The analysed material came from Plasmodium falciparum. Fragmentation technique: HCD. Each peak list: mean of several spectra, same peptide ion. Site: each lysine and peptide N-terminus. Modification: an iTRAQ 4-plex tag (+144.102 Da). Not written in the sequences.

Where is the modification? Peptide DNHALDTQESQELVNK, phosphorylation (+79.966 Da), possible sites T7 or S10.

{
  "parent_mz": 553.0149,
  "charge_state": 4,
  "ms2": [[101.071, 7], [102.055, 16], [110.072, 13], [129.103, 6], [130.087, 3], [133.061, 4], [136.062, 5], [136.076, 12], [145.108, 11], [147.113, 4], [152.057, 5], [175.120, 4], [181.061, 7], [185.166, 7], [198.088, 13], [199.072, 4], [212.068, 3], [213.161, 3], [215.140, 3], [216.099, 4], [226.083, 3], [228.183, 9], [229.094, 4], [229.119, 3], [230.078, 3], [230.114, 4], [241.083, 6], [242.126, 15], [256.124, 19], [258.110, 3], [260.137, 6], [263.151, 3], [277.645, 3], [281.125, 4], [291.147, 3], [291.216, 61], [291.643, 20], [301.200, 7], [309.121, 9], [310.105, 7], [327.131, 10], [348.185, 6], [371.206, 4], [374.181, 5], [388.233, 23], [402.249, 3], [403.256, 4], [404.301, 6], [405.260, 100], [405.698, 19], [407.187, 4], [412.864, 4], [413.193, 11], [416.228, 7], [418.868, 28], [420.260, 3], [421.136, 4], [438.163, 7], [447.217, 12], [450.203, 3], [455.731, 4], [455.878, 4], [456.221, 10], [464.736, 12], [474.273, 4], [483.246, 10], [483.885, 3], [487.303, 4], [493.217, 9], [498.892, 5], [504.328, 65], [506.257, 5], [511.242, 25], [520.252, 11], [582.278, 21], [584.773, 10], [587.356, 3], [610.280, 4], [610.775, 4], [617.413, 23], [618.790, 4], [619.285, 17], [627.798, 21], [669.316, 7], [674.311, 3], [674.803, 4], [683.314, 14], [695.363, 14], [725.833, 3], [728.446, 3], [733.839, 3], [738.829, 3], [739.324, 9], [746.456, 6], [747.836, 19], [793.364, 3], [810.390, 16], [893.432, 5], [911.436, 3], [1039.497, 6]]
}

The ion evidence from b7(2+) at 456.221, b8(2+) at 520.252 and b9(2+) at 584.773 matches a modified S10 and not a modification on T7. Answer: S10 (DNHALDTQES[Phospho]QELVNK).

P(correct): 99%
Ion assignments:
ion	m/z
imm. Q	101.071
imm. E	102.055
imm. H	110.072
tag ion	145.108
int(LV-CO)	185.166
int(LV)	213.161
int(LD)	229.119
int(TQ)	230.114
b3(2+)	256.124
int(QE)	258.110
b1	260.137
y1	291.216
b4(2+)	291.643
b5(2+)	348.185
b2	374.181
y2-NH3	388.233
y2	405.260
b6(2+)	405.698
b7-H2O(2+)	447.217
b7(2+)	456.221
a3	483.246
y3-NH3	487.303
y3	504.328
b3	511.242
b8(2+)	520.252
b4	582.278
b9(2+)	584.773
y4	617.413
b10-H3PO4(2+)	619.285
b11-H3PO4(2+)	683.314
b5	695.363
y5-H2O	728.446
y5	746.456
b12-H3PO4(2+)	747.836
b6-NH3	793.364
b6	810.390
b7-H2O	893.432
b7	911.436
b8	1039.497